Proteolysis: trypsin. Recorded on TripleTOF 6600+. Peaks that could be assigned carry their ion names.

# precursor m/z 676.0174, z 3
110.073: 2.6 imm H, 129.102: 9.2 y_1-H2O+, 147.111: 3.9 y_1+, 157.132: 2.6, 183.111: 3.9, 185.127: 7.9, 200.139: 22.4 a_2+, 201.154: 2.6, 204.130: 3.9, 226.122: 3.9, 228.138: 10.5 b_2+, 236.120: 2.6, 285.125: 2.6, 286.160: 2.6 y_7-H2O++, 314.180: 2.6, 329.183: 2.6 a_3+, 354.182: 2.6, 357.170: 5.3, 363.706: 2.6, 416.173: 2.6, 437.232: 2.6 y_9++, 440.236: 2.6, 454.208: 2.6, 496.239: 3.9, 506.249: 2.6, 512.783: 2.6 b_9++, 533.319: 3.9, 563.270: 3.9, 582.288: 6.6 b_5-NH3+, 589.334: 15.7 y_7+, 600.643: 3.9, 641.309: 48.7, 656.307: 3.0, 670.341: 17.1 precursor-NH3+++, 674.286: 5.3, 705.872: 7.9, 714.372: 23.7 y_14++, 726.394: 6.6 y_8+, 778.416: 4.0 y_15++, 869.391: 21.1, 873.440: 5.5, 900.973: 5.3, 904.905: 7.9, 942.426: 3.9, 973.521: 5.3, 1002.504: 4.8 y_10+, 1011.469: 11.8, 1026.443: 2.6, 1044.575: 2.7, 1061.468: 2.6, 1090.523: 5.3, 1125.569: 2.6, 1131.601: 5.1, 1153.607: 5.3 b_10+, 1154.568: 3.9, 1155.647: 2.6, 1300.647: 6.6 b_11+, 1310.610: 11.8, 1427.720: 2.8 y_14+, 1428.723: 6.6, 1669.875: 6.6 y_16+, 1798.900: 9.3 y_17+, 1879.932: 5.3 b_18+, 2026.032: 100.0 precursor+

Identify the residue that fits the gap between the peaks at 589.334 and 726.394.
The difference is 137.060, which corresponds to histidine (H), residue mass 137.059.

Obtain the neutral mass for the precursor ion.
First m/z − 1.00728, then × 3: 2025.030 Da.

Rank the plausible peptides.
NLENKPTNLEFHGGSLAGK
Assignment confidence: 99%

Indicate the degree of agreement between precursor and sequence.
With a calculated m/z of 676.0166, the error comes to +1.2 ppm.